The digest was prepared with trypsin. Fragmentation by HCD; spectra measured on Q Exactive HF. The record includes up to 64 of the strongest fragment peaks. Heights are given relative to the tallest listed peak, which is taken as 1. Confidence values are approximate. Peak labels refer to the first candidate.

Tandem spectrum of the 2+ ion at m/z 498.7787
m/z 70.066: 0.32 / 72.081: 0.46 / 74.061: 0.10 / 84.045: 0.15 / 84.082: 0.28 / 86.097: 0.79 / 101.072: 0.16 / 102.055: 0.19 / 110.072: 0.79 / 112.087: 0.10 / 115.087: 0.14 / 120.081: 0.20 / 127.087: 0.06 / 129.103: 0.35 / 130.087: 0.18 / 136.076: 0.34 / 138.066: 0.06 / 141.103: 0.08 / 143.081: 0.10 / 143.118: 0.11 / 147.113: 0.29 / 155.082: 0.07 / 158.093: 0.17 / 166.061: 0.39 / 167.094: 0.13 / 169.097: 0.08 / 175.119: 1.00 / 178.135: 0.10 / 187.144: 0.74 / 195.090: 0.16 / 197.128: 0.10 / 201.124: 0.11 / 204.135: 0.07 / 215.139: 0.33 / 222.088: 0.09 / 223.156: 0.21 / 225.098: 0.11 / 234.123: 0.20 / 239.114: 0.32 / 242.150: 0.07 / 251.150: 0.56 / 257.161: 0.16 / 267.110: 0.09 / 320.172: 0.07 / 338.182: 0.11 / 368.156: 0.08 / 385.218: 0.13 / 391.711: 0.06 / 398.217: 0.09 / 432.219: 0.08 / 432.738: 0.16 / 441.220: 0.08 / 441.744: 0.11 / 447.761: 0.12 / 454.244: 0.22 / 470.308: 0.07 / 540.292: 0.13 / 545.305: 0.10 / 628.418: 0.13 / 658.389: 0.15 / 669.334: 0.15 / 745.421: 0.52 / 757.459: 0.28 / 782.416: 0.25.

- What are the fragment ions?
  y1 +R	175.12
y3 +HE	441.22
y4 +V	540.29
y5 +E	669.33
y6 +L	782.42
y6 2+	391.71
b2 +TL	215.14
y1-NH3	158.09
b2-H2O	197.13
a1	74.06
a2	187.14
V immonium	72.08
E-H2O immonium	84.05
L/I immonium	86.10
E immonium	102.06
H immonium	110.07
R-NH3 immonium	112.09

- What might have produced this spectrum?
  TLLEVHER 98%